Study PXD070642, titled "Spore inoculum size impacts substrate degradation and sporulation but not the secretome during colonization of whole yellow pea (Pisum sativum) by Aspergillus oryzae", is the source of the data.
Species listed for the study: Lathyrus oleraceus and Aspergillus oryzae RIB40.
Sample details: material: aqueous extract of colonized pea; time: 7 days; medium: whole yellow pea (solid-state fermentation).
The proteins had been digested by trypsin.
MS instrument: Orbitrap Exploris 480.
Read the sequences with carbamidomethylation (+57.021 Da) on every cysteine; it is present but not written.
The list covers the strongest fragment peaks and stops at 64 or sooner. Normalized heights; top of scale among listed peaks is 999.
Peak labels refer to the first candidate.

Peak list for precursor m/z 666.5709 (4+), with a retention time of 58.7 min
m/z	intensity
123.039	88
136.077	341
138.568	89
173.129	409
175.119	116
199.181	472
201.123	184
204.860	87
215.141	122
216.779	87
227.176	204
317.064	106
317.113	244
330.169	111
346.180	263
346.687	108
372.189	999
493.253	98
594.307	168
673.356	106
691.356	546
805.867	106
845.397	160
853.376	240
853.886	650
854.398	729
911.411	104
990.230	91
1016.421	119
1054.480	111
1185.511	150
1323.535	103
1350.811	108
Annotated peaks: 175.119 (y1) | 493.253 (y3) | 594.307 (y4) | 691.356 (y5) | 346.180 (y5(2+)) | 1185.511 (y9) | 853.886 (y14(2+)) | 1054.480 (y18(2+)) | 227.176 (b2) | 199.181 (a2) | 173.129 (internal LS-CO) | 201.123 (internal LS) | 330.169 (internal SLE) | 136.077 (Imm-Y)
Likeliest peptide: LLSLEESANPSSLHDTDYPTW[Trp->Kynurenin]QR [40%]
Neutral mass: 2662.254 Da